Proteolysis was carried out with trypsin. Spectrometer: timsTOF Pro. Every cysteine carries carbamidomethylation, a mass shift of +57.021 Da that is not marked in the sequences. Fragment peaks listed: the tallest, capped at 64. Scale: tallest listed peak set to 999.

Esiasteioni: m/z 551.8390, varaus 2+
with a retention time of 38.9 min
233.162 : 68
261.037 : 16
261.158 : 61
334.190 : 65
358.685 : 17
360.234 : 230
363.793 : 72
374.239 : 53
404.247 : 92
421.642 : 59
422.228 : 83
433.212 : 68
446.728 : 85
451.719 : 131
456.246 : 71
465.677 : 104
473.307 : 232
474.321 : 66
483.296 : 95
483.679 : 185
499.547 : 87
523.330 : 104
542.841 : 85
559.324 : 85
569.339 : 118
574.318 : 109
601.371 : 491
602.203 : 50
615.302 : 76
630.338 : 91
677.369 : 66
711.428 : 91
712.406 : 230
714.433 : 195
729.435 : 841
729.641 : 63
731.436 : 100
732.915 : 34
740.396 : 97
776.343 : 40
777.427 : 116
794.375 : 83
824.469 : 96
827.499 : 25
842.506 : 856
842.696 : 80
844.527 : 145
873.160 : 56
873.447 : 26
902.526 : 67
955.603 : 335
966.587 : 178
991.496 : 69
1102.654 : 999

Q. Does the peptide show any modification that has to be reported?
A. The answer is no.

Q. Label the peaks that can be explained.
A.
* 360.234 = y3
* 473.307 = y4
* 601.371 = y5
* 729.435 = y6
* 842.506 = y7
* 955.603 = y8
* 261.158 = b2
* 374.239 = b3
* 712.406 = y6-NH3
* 233.162 = a2
* 542.841 = precursor-H2O++

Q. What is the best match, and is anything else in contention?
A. FLLQQLGRK
Certainty: firm
Other possibilities: nothing close

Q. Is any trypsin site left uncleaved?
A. Uncut after R8; total 1.

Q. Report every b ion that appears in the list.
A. b2 and b3.

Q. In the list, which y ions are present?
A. y3, y4, y5, y6, y7 and y8.